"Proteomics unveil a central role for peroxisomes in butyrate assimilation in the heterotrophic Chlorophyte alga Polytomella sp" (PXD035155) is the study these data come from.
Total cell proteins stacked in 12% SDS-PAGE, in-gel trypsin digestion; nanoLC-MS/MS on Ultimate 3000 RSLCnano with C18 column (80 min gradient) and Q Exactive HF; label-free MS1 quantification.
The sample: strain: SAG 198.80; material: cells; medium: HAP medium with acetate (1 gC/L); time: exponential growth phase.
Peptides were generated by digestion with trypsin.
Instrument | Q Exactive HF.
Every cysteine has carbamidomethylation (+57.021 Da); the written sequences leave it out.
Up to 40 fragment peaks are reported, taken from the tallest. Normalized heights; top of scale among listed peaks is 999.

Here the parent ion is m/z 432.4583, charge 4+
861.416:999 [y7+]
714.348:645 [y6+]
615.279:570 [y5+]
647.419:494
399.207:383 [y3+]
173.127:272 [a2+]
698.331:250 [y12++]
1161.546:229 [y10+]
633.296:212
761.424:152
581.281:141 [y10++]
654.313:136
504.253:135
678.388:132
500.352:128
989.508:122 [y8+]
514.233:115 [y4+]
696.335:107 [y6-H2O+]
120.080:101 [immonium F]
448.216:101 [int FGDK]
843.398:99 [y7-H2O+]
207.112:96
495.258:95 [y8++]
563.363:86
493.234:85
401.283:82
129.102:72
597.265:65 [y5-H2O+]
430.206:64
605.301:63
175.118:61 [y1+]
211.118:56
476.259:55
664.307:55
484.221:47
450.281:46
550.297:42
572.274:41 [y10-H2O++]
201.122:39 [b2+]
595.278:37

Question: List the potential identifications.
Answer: SLMSFGDKFVTDHSR
Confidence: secure, 99%
Not ruled out: none

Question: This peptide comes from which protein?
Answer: acetate--CoA ligase (PPAR00522_LOCUS4459, A0A7S0UP38, Polytomella parva), residues 9 to 23.

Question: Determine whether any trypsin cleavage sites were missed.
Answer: 1: after K8.

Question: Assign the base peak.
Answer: The identity of the m/z 861.416 peak is y7+: the last 7 residues (FVTDHSR), charge 1+.

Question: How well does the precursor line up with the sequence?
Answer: We calculate m/z 432.4609, so the error is -6.0 ppm.